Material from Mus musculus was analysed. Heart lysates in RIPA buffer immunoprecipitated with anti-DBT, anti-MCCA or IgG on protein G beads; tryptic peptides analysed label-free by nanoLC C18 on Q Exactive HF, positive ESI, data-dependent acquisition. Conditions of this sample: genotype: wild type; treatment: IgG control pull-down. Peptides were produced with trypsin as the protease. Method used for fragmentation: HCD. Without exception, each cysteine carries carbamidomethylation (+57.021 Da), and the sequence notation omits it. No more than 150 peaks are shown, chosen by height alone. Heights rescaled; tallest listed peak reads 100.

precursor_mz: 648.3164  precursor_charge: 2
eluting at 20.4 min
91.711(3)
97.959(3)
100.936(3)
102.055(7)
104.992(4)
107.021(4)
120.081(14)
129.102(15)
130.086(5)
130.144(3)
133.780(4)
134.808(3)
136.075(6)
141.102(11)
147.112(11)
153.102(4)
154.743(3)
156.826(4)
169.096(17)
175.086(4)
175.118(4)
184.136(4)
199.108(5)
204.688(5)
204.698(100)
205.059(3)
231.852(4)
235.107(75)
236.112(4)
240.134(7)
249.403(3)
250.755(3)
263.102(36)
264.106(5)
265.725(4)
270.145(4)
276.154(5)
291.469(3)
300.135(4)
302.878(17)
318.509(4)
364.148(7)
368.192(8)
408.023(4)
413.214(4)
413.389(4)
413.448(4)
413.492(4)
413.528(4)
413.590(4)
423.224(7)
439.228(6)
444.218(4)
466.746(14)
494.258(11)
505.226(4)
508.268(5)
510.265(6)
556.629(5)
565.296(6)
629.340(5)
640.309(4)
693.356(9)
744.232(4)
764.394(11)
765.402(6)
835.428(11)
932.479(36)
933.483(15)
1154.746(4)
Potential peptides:
* DFTPAAQAAFQ[+0.9840]K [99%]
Molecular formula: C59H86N14O19
Calculated mass: 1294.6194 Da
Explained intensity: 57%
Bonds covered: 10 of 11
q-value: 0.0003
Measured neutral mass: 1294.618 Da
Residues whose order the peaks leave open: D1-F2
Identified fragments: immonium F = 120.081, y1-H2O = 129.102, y1-NH3 = 130.086, int. PA-CO = 141.102, y1 = 147.112, int. PA = 169.096, int. TP = 199.108, a2 = 235.107, a2 iso1 = 236.112, int. PAA = 240.134, b2 = 263.102, b2 iso1 = 264.106, int. TPA = 270.145, y2 = 276.154, b3 = 364.148, int. PAAQ = 368.192, y3 = 423.224, int. PAAQA = 439.228, y9 2+ = 466.746, y4 = 494.258, y10-H2O 2+ = 508.268, int. PAAQAA = 510.265, y5 = 565.296, y6 = 693.356, y7 = 764.394, y7 iso1 = 765.402, y8 = 835.428, y9 = 932.479, y9 iso1 = 933.483